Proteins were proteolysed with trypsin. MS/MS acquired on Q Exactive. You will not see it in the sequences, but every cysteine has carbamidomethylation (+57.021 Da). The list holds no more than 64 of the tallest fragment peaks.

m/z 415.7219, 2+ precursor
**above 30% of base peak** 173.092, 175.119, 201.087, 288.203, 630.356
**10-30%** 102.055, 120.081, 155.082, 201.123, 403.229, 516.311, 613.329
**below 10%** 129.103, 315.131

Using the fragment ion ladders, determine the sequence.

The precursor at m/z 415.7219 with charge 2+ has a neutral mass of 829.429 Da.

The y ladder begins at 19.018 (water plus a proton) and is read from the C-terminus:
y1 175.119: +156.101 = R
y2 288.203: +113.084 = L/I
y3 403.229: +115.026 = D
y4 516.311: +113.082 = L/I
y5 630.356: +114.045 = N
Interval from the last y ion to the full peptide (MH+): 200.08 = possibly A + E (order not shown)

b series, read from the N-terminus, beginning at a proton (1.007):
b2 201.087: +200.080 = possibly A + E (order not shown)
b3 315.131: +114.044 = N

Result: (200.080 Da)NLDLR, incomplete where a mass is shown. Read L as L or I.

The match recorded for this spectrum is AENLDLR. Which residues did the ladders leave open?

200.080 = AE (calculated 200.080)
The whole peptide comes to 829.429 Da, against 829.429 measured.

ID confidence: 99%
Fragment assignments: y1 at 175.12, y2 at 288.20, y3 at 403.23, y4 at 516.31, y5 at 630.36, b2 at 201.09, b3 at 315.13, y5-NH3 at 613.33, a2 at 173.09, imm. E at 102.06